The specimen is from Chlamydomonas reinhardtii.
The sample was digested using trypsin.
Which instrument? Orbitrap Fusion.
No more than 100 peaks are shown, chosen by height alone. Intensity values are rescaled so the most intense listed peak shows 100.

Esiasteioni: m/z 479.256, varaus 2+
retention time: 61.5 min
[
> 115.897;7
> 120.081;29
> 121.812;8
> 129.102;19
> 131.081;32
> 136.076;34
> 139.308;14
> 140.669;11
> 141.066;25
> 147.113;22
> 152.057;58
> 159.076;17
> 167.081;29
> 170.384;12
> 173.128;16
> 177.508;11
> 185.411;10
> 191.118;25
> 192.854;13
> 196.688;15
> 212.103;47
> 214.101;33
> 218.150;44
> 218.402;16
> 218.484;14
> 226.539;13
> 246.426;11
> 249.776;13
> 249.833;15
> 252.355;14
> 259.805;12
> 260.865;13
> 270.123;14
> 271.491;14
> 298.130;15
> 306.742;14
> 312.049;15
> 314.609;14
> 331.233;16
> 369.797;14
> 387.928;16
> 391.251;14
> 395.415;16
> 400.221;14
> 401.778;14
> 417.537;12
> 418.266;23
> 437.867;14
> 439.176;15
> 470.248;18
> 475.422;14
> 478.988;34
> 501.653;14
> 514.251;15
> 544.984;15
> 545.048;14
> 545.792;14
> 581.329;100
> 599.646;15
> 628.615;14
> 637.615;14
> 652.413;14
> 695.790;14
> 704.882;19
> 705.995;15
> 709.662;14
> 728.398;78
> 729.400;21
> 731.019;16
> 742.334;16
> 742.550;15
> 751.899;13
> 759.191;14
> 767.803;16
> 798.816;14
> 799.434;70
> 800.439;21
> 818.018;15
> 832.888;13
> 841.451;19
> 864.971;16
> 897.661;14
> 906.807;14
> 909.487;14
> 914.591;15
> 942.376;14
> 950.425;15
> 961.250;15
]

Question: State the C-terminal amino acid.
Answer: Residue: lysine (K).

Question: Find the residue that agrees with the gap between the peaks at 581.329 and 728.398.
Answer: Here the gap is 147.069, a match for phenylalanine (F) with its residue mass of 147.068.

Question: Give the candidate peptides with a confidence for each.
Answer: GTAFYSIAK (high, 99%)

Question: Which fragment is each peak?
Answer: 120.081 is imm(F); 129.102 is y1-H2O; 131.081 is a2; 136.076 is imm(Y); 141.066 is b2-H2O; 147.113 is y1; 159.076 is b2; 212.103 is b3-H2O; 218.150 is y2; 331.233 is y3; 400.221 is y7^2; 418.266 is y4; 470.248 is prec-H2O^2; 581.329 is y5; 728.398 is y6; 729.400 is y6 13C; 799.434 is y7; 800.439 is y7 13C

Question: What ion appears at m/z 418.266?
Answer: The identity of the m/z 418.266 peak is y4: the last 4 residues (SIAK), charge 1+.

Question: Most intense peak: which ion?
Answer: The signal at m/z 581.329 corresponds to y5, namely the last 5 residues (YSIAK), charge 1+.

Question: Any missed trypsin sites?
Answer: No missed cleavages.

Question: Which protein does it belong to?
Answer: Pherophorin domain-containing protein (CHLRE_03g192250v5, A0A2K3DYH1), residues 3232 to 3240.